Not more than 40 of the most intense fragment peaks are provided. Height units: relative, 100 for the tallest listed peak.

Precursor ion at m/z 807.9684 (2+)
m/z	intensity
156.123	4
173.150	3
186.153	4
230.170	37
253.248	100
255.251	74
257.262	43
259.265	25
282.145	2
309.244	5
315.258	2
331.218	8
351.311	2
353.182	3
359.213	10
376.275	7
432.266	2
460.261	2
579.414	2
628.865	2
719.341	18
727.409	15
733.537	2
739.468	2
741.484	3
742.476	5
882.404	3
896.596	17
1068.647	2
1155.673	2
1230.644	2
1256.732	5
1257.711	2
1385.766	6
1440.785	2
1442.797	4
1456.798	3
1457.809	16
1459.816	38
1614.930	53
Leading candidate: [TMT6plex]-ETSGDYK[TMT6plex]K[TMT6plex] (99%)
Modified residues: a TMT 6/10/11-plex tag on the N-terminus, a TMT 6/10/11-plex tag on K7 and a TMT 6/10/11-plex tag on K8 | Chemical formula: C63[13C]12H122N13[15N]3O22 | Explained intensity: 32% | Cleavages seen: 6 of 7 | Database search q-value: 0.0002 | Neutral mass: 1613.922 Da | Order taken from the database: G4-D5
Peak identities: 230.170: tag ion | 331.218: a1 | 359.213: b1 | 376.275: y1 | 432.266: a2 | 460.261: b2 | 628.865: y7++ | 719.341: b5 | 733.537: y2 | 882.404: b6 | 896.596: y3 | 1068.647: y5 | 1155.673: y6 | 1256.732: y7 | 1614.930: precursor

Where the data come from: The sample under study is from Lathyrus oleraceus subsp. oleraceus. Digestion enzyme: trypsin. For these measurements the instrument was Q Exactive.